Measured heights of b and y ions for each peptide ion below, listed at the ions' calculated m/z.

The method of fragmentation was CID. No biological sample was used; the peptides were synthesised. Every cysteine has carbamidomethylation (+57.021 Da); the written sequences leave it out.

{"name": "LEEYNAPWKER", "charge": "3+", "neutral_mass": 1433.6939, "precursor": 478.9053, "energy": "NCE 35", "productMz": [175.119, 243.134, 304.162, 309.672, 358.198, 372.177, 393.716, 432.257, 450.738, 532.270, 535.240, 566.277, 596.791, 618.336, 630.798, 649.283, 661.312, 715.389, 720.320, 786.426, 817.373, 900.469, 1063.532, 1131.547], "ab": [1, 11, 1, 1, 1, 1, 1, 1, 2, 7, 1, 1, 100, 1, 1, 1, 12, 1, 1, 1, 1, 1, 1, 1], "annotation": ["y_1", "b_2", "y_2", "y_4^2", "y_5^2", "b_3", "y_6^2", "y_3", "y_7^2", "y_8^2", "b_4", "b_9^2", "y_9^2", "y_4", "b_10^2", "b_5", "y_10^2", "y_5", "b_6", "y_6", "b_7", "y_7", "y_8", "b_9"]}

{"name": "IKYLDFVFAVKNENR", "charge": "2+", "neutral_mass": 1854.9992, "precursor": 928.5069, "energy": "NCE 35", "productMz": [289.162, 405.250, 418.204, 440.252, 489.262, 518.334, 532.247, 549.305, 612.330, 633.361, 660.342, 669.844, 726.386, 759.411, 780.429, 784.430, 807.917, 830.448, 841.451, 871.965, 879.497, 977.516, 1026.566, 1076.585, 1097.603, 1196.671, 1223.653, 1324.766, 1338.680, 1438.809, 1451.764, 1567.852, 1614.828, 1681.895, 1742.922], "ab": [7, 9, 3, 1, 1, 4, 26, 3, 6, 21, 46, 3, 8, 35, 10, 1, 87, 48, 1, 24, 30, 100, 15, 43, 15, 30, 68, 8, 34, 1, 15, 10, 10, 2, 1], "annotation": ["y_2", "b_3", "y_3", "b_7^2", "y_8^2", "b_4", "y_4", "b_9^2", "y_10^2", "b_5", "y_5", "y_11^2", "y_12^2", "y_6", "b_6", "b_13^2", "y_13^2", "y_7", "b_14^2", "y_14^2", "b_7", "y_8", "b_8", "y_9", "b_9", "b_10", "y_10", "b_11", "y_11", "b_12", "y_12", "b_13", "y_13", "b_14", "y_14"]}

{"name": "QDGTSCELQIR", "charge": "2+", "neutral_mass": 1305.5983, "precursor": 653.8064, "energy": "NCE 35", "productMz": [244.093, 288.203, 301.114, 402.162, 409.713, 416.262, 453.229, 489.194, 503.753, 529.346, 532.264, 658.388, 778.267, 818.419, 891.351, 905.451, 1006.499, 1019.410, 1063.520, 1132.494, 1178.547], "ab": [15, 51, 3, 13, 4, 95, 6, 10, 11, 51, 14, 52, 9, 93, 11, 100, 11, 13, 49, 12, 5], "annotation": ["b_2", "y_2", "b_3", "b_4", "y_6^2", "y_3", "y_7^2", "b_5", "y_8^2", "y_4", "y_9^2", "y_5", "b_7", "y_6", "b_8", "y_7", "y_8", "b_9", "y_9", "b_10", "y_10"]}